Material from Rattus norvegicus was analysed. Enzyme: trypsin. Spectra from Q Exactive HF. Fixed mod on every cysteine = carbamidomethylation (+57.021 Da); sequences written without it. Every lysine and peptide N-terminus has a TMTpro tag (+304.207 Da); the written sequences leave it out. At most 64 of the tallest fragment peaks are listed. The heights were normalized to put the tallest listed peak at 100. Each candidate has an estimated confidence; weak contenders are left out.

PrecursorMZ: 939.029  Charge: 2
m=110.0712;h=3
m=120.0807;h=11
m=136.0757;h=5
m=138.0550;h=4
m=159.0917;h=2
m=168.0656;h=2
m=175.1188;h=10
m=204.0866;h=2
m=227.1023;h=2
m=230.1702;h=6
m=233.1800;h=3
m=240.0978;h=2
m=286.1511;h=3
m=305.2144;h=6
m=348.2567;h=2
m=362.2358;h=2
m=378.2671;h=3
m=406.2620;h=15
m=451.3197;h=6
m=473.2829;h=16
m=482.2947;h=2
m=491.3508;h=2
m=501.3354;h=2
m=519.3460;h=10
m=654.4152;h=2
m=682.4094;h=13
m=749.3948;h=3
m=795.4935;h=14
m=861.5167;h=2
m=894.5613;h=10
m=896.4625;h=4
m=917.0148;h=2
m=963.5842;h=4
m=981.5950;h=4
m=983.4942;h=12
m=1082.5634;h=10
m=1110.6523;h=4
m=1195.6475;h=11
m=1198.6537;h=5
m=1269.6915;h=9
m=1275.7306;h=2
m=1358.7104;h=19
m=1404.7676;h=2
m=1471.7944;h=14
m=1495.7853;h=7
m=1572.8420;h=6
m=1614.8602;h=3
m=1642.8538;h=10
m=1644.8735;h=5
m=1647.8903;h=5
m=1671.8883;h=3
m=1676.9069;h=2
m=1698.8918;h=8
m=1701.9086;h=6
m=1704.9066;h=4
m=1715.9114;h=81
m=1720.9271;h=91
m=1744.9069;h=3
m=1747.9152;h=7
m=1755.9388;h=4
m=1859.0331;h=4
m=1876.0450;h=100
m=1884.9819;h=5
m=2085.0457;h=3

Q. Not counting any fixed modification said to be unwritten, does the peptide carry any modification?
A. No, none to report.

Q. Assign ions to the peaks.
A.
ion	m/z
y1	175.1188
y4	473.2829
y6	749.3948
y7	896.4625
y8	983.4942
y9	1082.5634
y10	1195.6475
y11	1358.7104
y12	1471.7944
b1	406.2620
b2	519.3460
b3	682.4094
b4	795.4935
b5	894.5613
b6	981.5950
b8	1275.7306
b9	1404.7676
y2-NH3	286.1511
b2-H2O	501.3354
b6-H2O	963.5842
b7-H2O	1110.6523
a1	378.2671
a2	491.3508
a3	654.4152
imm. F	120.0807
imm. Y	136.0757
cleaved tag	305.2144

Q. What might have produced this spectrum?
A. TIYLVSFFEGLQR, 99%

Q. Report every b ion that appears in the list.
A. b1, b2, b3, b4, b5, b6, b8 and b9.